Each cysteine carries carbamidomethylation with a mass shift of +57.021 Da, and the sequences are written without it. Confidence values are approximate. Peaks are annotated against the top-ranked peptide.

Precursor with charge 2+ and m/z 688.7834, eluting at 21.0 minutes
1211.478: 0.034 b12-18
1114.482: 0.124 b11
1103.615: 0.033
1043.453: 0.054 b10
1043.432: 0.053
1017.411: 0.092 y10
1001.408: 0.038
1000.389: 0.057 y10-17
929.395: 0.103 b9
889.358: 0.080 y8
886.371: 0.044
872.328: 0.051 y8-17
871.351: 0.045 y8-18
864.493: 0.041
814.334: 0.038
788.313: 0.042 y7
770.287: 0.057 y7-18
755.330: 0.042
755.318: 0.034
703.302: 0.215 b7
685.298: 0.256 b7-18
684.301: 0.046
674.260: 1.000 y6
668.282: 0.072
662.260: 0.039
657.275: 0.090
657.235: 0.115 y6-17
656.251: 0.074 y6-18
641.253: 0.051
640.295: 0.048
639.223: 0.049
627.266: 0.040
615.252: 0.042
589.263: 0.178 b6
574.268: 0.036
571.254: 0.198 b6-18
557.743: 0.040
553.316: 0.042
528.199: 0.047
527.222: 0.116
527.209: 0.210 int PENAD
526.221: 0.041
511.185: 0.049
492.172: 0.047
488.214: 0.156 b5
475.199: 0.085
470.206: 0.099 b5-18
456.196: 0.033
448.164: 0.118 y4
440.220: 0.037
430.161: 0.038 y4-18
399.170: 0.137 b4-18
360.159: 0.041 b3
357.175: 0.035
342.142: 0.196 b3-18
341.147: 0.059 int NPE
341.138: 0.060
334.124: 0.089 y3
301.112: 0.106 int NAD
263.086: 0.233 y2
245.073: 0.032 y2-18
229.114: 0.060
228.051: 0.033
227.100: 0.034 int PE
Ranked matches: {"EVMGATNPENADE": 0.99}
Calculated monoisotopic mass: 1375.5562 Da | Error: -2.9 ppm | Share of listed intensity explained: 73% | Source protein: Nucleoside diphosphate kinase (ndk, B8GW43) | Species: Caulobacter vibrioides | Specificity: one end was not made by the enzyme

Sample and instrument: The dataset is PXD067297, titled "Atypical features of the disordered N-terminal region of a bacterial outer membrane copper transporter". Sample origin: Caulobacter vibrioides NA1000. Cleavage enzyme: trypsin. MS used: timsTOF Pro.